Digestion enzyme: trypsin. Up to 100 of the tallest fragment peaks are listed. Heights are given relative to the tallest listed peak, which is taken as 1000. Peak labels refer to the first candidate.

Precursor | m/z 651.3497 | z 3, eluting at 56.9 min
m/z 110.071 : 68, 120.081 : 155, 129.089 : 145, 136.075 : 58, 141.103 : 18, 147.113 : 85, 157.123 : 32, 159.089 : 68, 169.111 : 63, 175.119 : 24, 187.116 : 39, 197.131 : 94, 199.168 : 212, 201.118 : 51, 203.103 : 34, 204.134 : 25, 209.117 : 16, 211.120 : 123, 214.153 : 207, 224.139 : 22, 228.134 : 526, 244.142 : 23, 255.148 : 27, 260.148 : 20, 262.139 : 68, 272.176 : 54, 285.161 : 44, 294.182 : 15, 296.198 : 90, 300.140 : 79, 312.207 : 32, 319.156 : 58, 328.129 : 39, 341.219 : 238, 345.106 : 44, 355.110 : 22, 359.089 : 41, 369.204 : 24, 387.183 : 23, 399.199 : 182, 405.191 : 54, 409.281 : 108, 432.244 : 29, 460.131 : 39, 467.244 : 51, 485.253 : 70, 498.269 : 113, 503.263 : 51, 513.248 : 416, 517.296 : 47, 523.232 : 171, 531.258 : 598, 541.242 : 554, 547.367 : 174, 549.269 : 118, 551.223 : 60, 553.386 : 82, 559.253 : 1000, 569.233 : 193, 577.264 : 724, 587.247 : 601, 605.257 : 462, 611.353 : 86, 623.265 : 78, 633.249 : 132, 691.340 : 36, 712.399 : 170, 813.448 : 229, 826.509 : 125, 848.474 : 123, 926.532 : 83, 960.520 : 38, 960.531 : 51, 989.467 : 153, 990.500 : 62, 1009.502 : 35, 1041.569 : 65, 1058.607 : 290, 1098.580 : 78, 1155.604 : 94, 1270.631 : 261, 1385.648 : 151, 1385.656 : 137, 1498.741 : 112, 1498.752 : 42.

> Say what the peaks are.
147.113  y1 +K
262.139  y2 +D
399.199  y3 +H
498.269  y4 +V
611.353  y5 +L
712.399  y6 +T
813.448  y7 +T
926.532  y8 +L
1041.569  y9 +D
1098.580  y10 +G
1155.604  y11 +G
1270.631  y12 +D
1385.656  y13 +D
1498.741  y14 +L
228.134  b2 +LN
341.219  b3 +L
345.106  int(DDGG)
110.071  immonium H

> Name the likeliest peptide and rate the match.
LNLILDDGGDLTTLVHDK [0.99]

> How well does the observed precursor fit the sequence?
By calculation the m/z is 651.3494, which means an error of +0.5 ppm.